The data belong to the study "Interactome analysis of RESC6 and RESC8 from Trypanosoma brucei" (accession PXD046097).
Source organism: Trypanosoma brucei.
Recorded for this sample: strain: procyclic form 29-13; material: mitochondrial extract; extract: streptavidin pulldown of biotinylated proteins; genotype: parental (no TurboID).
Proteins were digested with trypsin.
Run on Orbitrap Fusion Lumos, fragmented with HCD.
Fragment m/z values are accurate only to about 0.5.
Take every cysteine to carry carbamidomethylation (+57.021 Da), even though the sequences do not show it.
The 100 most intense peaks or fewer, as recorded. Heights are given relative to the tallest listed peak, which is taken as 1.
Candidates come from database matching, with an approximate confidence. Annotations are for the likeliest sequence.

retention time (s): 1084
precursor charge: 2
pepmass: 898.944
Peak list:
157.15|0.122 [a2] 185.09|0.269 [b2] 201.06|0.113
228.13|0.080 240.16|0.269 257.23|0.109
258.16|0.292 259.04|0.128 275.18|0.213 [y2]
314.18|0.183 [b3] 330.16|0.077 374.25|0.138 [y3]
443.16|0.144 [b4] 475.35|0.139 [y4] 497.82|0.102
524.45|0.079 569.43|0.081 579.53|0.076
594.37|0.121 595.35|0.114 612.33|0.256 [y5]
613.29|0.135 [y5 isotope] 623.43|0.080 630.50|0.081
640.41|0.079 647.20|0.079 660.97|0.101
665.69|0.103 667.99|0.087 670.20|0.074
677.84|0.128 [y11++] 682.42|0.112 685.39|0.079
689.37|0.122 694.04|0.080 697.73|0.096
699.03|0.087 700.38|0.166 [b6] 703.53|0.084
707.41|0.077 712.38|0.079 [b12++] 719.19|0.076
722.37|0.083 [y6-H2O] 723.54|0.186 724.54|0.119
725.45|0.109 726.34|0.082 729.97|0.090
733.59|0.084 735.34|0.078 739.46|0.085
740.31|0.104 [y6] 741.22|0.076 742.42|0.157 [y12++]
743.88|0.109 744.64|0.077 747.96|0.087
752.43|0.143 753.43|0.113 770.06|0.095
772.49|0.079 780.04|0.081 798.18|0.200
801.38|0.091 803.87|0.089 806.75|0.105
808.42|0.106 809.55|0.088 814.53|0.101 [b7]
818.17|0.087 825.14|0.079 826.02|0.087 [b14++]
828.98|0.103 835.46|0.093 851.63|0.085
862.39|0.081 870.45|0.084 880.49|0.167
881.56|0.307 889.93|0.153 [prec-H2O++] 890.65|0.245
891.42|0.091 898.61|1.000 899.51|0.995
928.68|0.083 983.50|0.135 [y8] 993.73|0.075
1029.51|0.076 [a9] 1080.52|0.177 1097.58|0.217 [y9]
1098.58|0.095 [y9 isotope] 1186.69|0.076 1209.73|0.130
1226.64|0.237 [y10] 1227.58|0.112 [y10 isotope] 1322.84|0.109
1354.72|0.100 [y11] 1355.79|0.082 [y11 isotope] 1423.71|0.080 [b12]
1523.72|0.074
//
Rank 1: LAEEKENNEQHTVQK (confidence 99%)
Modified residues: none | Molecular formula: C74H121N23O29 | Explained intensity: 28% | Backbone bonds with an ion: 12 of 14 | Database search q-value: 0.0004 | From protein: Uncharacterized protein (Tb06.5F5.940, Q583L9) | Residues: 1993-2007 | Order not shown by the fragments: L1-A2, N8-E9